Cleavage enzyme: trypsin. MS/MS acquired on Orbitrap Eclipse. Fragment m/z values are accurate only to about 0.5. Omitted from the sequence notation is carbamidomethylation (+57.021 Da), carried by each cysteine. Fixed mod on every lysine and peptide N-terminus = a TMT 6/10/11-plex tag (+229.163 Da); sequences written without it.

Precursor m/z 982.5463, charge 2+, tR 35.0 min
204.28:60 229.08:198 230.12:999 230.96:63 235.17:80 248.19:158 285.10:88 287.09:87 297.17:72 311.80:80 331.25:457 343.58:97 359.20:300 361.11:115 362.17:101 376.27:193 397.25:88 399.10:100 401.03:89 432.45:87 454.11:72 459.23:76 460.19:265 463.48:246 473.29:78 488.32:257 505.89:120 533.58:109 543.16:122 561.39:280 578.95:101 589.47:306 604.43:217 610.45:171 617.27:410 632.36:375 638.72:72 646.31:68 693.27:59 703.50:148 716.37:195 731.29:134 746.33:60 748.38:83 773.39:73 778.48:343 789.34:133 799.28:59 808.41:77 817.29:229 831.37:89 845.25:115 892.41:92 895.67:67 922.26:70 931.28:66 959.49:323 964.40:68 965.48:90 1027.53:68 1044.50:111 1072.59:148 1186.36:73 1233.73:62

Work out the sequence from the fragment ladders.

From precursor m/z 982.5463 and charge 2+, the neutral mass comes to 1963.078 Da.

y series read C-terminus first; origin at water plus a proton (19.018):
y1 376.27: +357.25 = K(+229.16)
y3 610.45: +234.18 = possibly A + Y, or F + S, or H + P, or M(+15.99) + S (order not shown)
y5 778.48: +168.03 = possibly A + P (order not shown)
y6 892.41: +113.93 = N
y 1233.73: +341.32 = an unassigned stretch
Spacing between the final y ion and MH+: 730.36 = an unassigned stretch

b series (read from the N-terminus; start 1.007, a proton):
b1 331.25: +330.24 = T with the terminal +229.16
b2 460.19: +128.94 = E
b3 561.39: +101.20 = T
b4 632.36: +70.97 = A
b5 731.29: +98.93 = V
b7 959.49: +228.20 = possibly D + L/I, or E + V, or M + P, or N + N (order not shown)
b8 1072.59: +113.10 = L/I

So far the sequence reads TETAV[228.20 Da]LN[168.03 Da][234.18 Da]K, with masses in place of the unread parts. L = Leu or Ile.

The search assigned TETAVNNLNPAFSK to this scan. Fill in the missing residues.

- NN: calculated 228.086, observed 228.20
- PA: calculated 168.090, observed 168.03
- FS: calculated 234.100, observed 234.18
Total: 1963.078 Da calculated, 1963.078 Da from the precursor.

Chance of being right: 0.99
Marked peaks: 331.25 b1 | 376.27 y1 | 460.19 b2 | 561.39 b3 | 604.43 a4 | 610.45 y3 | 617.27 y9++ | 632.36 b4 | 703.50 a5 | 731.29 b5 | 778.48 y5 | 808.41 y13-H2O++ | 892.41 y6 | 959.49 b7 | 1072.59 b8 | 1233.73 y9